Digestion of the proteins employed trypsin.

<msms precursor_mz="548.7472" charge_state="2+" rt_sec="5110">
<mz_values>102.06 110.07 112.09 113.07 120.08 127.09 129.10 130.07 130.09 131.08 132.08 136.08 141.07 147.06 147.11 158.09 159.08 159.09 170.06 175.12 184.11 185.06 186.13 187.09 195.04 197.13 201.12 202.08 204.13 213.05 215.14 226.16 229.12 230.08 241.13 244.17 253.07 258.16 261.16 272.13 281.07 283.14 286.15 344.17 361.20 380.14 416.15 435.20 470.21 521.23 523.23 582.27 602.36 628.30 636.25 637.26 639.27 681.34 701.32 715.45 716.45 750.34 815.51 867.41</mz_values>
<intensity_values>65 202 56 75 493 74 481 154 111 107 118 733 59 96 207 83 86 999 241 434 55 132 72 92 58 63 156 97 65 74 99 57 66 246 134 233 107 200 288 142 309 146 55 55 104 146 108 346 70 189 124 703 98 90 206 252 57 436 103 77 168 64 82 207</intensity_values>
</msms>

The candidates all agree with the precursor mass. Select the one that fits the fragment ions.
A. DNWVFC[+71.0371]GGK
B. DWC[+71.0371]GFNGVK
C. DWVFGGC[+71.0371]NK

Choice A (DNWVFC[+71.0371]GGK).

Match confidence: 90%
Ions assigned: immonium F at 120.08, y1-H2O at 129.10, y1-NH3 at 130.09, y1 at 147.11, immonium W at 159.09, a2 at 202.08, y2 at 204.13, b2-NH3 at 213.05, b2 at 230.08, y3 at 261.16, b3 at 416.15, y4 at 435.20, y5 at 582.27, y6 at 681.34, y7 at 867.41